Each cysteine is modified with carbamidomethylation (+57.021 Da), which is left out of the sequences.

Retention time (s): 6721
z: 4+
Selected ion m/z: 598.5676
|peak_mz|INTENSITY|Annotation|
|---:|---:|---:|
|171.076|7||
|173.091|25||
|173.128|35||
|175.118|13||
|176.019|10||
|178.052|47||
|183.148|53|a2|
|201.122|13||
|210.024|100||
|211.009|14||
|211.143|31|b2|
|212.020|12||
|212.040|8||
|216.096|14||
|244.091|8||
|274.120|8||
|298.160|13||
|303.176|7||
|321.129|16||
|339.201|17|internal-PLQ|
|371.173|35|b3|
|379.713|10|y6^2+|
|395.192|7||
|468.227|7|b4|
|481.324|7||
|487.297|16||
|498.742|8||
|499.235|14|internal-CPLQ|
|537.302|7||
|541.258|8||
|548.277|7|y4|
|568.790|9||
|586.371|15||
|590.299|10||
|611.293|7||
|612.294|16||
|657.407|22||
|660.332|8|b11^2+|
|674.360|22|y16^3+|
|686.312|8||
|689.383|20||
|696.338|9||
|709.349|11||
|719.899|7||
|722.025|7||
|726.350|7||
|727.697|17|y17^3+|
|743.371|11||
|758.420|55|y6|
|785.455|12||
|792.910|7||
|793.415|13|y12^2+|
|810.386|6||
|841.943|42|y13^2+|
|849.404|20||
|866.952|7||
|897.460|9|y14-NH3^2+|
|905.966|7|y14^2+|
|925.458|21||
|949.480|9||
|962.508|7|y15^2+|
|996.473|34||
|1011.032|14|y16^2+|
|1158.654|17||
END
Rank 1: PLCPLQPQNRDWKPLQCLK, probability 99%
Mods: only the fixed ones
Elemental formula: C106H171N31O28S2
Theoretical neutral mass: 2390.2351 Da
Precursor error: +2.6 ppm
Bond coverage: 9 of 18
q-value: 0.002
Measured neutral mass: 2390.241 Da
Residues whose order the peaks leave open: P1-L2, Q8-D11, W12-K13, P14-L15, Q16-K19

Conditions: Species in the dataset: Homo sapiens and Mus musculus. Proteins were subjected to digestion with trypsin. Data acquired on Q Exactive.